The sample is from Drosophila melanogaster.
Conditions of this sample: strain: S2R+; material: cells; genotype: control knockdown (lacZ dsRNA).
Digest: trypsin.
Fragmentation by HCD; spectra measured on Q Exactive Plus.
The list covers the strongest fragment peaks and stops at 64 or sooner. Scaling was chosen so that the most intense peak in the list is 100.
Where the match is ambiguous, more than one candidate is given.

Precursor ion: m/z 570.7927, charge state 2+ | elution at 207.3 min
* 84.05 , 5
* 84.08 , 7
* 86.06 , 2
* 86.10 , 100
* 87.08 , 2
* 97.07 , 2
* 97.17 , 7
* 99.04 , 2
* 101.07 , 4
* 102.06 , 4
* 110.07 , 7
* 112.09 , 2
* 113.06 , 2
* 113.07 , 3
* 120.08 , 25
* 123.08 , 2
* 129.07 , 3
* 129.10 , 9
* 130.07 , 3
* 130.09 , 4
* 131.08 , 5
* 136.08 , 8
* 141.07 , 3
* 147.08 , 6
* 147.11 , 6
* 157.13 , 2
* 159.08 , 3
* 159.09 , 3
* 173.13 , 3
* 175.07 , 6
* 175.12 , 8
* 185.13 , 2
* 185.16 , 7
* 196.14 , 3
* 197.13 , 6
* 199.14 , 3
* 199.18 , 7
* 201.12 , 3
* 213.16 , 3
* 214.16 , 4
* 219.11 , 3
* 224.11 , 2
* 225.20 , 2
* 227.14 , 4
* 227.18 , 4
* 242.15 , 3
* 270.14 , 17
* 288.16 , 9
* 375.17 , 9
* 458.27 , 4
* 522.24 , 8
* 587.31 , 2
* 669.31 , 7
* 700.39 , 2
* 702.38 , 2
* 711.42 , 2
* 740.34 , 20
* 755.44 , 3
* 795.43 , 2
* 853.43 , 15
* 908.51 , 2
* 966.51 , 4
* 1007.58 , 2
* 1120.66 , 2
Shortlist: {"SSLIAFFC[Nethylmaleimide]K": "99%"}
Modifications: N-ethylmaleimide on C8 | Chemical formula: C54H81N11O14S | Calculated monoisotopic mass: 1139.5685 Da | Share of listed intensity explained: 66% | Cleavages seen: 7 of 8 | Source protein: Protein MON2 homolog (mon2, Q9VLT1) | Protein positions: 369-377 | Protein's organism: Drosophila melanogaster | Measured neutral mass: 1139.571 Da | Stretches of unproven order: none
Fragment annotation:
* 84.05 , 5 ?
* 84.08 , 7 K-NH3 immonium
* 86.06 , 2 ?
* 86.10 , 100 L/I immonium
* 87.08 , 2 ?
* 97.07 , 2 ?
* 97.17 , 7 ?
* 99.04 , 2 ?
* 101.07 , 4 ?
* 102.06 , 4 ?
* 110.07 , 7 ?
* 112.09 , 2 ?
* 113.06 , 2 ?
* 113.07 , 3 ?
* 120.08 , 25 F immonium
* 123.08 , 2 ?
* 129.07 , 3 ?
* 129.10 , 9 y(1)-H2O
* 130.07 , 3 ?
* 130.09 , 4 y(1)-NH3
* 131.08 , 5 ?
* 136.08 , 8 ?
* 141.07 , 3 ?
* 147.08 , 6 a(2)
* 147.11 , 6 y(1)
* 157.13 , 2 IA-CO internal
* 159.08 , 3 ?
* 159.09 , 3 ?
* 173.13 , 3 SL-CO internal
* 175.07 , 6 b(2)
* 175.12 , 8 ?
* 185.13 , 2 IA internal
* 185.16 , 7 ?
* 196.14 , 3 ?
* 197.13 , 6 ?
* 199.14 , 3 ?
* 199.18 , 7 LI-CO internal
* 201.12 , 3 SL internal
* 213.16 , 3 ?
* 214.16 , 4 ?
* 219.11 , 3 AF internal
* 224.11 , 2 ?
* 225.20 , 2 ?
* 227.14 , 4 ?
* 227.18 , 4 LI internal
* 242.15 , 3 ?
* 270.14 , 17 b(3)-H2O
* 288.16 , 9 b(3)
* 375.17 , 9 y(2)
* 458.27 , 4 ?
* 522.24 , 8 y(3)
* 587.31 , 2 ?
* 669.31 , 7 y(4)
* 700.39 , 2 ?
* 702.38 , 2 ?
* 711.42 , 2 ?
* 740.34 , 20 y(5)
* 755.44 , 3 ?
* 795.43 , 2 ?
* 853.43 , 15 y(6)
* 908.51 , 2 ?
* 966.51 , 4 y(7)
* 1007.58 , 2 ?
* 1120.66 , 2 ?